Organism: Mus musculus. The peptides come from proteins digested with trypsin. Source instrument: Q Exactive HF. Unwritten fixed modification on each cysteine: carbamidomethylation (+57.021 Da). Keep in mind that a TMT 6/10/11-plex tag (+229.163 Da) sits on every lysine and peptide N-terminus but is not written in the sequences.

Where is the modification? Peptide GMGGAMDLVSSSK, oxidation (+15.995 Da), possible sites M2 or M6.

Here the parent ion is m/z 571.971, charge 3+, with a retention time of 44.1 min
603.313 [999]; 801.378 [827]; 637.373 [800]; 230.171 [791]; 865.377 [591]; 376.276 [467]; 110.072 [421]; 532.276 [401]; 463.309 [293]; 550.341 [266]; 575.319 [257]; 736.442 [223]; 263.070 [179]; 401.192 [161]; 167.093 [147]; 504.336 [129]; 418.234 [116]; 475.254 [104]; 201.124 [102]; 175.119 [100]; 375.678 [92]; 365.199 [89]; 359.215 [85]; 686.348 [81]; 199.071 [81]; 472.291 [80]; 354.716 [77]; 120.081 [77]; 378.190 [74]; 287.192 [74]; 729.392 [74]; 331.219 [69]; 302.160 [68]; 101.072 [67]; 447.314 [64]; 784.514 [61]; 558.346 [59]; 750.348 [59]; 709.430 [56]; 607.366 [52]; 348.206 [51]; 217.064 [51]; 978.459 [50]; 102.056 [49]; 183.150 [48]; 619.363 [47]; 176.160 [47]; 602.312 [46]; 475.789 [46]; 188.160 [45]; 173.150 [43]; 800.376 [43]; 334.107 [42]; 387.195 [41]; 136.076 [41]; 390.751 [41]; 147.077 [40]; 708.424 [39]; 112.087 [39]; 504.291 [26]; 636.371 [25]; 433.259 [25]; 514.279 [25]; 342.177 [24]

GMGGAM(ox)DLVSSSK, modified at M6. With the modification on M6 there is a fit to b(2) at 418.234, b(3) at 475.254 and b(4) at 532.276; with it on M2 there is not.

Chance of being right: 99%
Peak annotations:
mz,ion
230.171,intact tag
263.070,int M(ox)D
287.192,b(1)
334.107,int AM(ox)D
376.276,y(1)
418.234,b(2)
463.309,y(2)
475.254,b(3)
532.276,b(4)
550.341,y(3)
575.319,a(5)
603.313,b(5)
619.363,y(4)-18
637.373,y(4)
686.348,b(6)-64
736.442,y(5)
750.348,b(6)
801.378,b(7)-64
865.377,b(7)
978.459,b(8)